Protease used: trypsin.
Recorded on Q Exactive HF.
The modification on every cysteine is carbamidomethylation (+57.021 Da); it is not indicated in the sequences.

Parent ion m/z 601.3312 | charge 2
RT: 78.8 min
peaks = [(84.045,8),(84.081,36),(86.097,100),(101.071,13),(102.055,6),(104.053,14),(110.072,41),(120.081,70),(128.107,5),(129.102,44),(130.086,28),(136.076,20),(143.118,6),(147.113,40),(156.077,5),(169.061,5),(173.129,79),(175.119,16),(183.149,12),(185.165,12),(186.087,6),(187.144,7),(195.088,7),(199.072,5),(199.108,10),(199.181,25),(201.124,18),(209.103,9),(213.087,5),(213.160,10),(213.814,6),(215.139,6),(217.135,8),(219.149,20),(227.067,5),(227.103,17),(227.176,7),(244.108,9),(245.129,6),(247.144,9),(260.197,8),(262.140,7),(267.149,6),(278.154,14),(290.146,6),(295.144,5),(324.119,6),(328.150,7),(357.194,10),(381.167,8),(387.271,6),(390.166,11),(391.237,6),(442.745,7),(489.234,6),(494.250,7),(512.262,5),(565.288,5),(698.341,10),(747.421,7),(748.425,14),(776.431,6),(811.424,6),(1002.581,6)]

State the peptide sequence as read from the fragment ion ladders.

Taking the precursor at m/z 601.3312 with its charge of 2+, we get a neutral mass of 1200.648 Da.

The y series is read from the C-terminus and starts from water plus a proton (19.018):
y1 147.113: +128.095 = K
y2 278.154: +131.041 = M
y3 391.237: +113.083 = L/I
y 747.421: +356.184 = a gap of unknown composition
End of the y ladder to MH+: 454.23 = a gap of unknown composition

The b series goes from the N-terminus, and its starting value is a proton (1.007):
b2 247.144: +246.137 = a gap that may be F + V (this step gives no order)
b 512.262: +265.118 = a gap that may be H + Q (this step gives no order)
b 698.341: +186.079 = W
b 811.424: +113.083 = L/I
From the last b ion to the whole peptide (MH+ - H2O): 372.22 = a gap of unknown composition

Between the cleavages of b 247.144 and y 747.421, by the precursor mass: 208.10 = a gap that may be A + H (this step gives no order)
Between the cleavages of b 512.262 and y 747.421, by the precursor mass: 57.02 = G

Result: {246.137}{208.10}GWLLMK, incomplete where a mass is shown. Leu and Ile weigh the same, so both are written L.

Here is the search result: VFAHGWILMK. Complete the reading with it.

Gap 246.137 -> VF (246.137)
Gap 208.10 -> AH (208.096)
Calculated mass 1200.648 Da; observed 1200.648 Da.

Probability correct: 99%
Labelled peaks:
immonium K-NH3 84.081
immonium L/I 86.097
immonium M 104.053
immonium H 110.072
immonium F 120.081
y1-H2O+ 129.102
y1-NH3+ 130.086
y1+ 147.113
internal HG 195.088
internal IL-CO 199.181
internal AH 209.103
a2+ 219.149
internal IL 227.176
internal GW 244.108
b2+ 247.144
y2+ 278.154
internal GWI 357.194
internal HGW 381.167
y3+ 391.237
y7++ 442.745
b5-H2O+ 494.250
b5+ 512.262
b6+ 698.341
y6+ 747.421
b7+ 811.424